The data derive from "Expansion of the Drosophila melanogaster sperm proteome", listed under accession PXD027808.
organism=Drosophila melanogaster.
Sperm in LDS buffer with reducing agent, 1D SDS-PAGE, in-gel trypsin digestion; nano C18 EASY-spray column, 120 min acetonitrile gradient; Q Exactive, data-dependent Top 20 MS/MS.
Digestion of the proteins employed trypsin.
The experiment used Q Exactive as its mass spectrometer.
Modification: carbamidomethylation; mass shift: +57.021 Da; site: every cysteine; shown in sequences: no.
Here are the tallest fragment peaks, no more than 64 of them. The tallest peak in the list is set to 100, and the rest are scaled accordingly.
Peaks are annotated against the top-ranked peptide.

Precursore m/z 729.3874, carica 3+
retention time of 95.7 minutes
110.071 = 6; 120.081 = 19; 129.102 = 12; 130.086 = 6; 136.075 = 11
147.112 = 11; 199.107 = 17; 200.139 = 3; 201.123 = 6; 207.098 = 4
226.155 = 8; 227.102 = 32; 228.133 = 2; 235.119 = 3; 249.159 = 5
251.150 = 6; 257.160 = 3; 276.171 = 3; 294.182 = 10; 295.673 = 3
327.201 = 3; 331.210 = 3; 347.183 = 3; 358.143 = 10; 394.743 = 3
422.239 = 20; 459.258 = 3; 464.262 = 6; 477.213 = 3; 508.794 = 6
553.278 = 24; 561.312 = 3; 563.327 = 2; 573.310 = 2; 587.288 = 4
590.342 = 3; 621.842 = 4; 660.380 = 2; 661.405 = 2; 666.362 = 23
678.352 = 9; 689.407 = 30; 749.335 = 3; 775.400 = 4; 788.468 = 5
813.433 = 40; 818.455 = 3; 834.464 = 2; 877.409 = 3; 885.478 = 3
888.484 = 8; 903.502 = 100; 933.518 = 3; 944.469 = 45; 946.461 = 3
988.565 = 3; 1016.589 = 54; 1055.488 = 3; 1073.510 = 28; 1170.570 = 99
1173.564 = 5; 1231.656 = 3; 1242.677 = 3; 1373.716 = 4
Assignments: {"110.071": "imm(H)", "120.081": "imm(F)", "129.102": "y1-H2O", "130.086": "y1-NH3", "147.112": "y1", "199.107": "int PE-CO", "200.139": "int LN-CO", "226.155": "b2", "227.102": "int PE", "228.133": "int LN", "235.119": "int PH", "251.150": "int HL", "276.171": "y2-H2O", "294.182": "y2", "295.673": "b5++", "327.201": "int LNV", "358.143": "int PEM", "394.743": "b7++", "422.239": "y4", "464.262": "int HLNV", "508.794": "b9++", "553.278": "y5", "561.312": "int PHLNV", "573.310": "b5-NH3", "590.342": "b5", "621.842": "b11++", "660.380": "int PHLNVV", "666.362": "y6", "678.352": "b12-H2O++", "689.407": "b6", "749.335": "int PEMFLM", "788.468": "b7", "813.433": "y7", "903.502": "b8", "944.469": "y8", "1016.589": "b9", "1055.488": "y9-H2O", "1073.510": "y9", "1170.570": "y10", "1242.677": "b11", "1373.716": "b12"}
Proposed peptides:
1. KPHLNVVDLPEMFLMGAFK [0.99]
Modified residues: none | Molecular formula: C102H160N24O25S2 | Precursor error: -1.1 ppm | Bond coverage: 14 of 18 | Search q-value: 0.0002 | Source protein: MIP05510p (CG12973, Q9VP43) | Residues: 588-606 | Order not fixed by the main ion series: K1-P2, H3-N5, G16-A17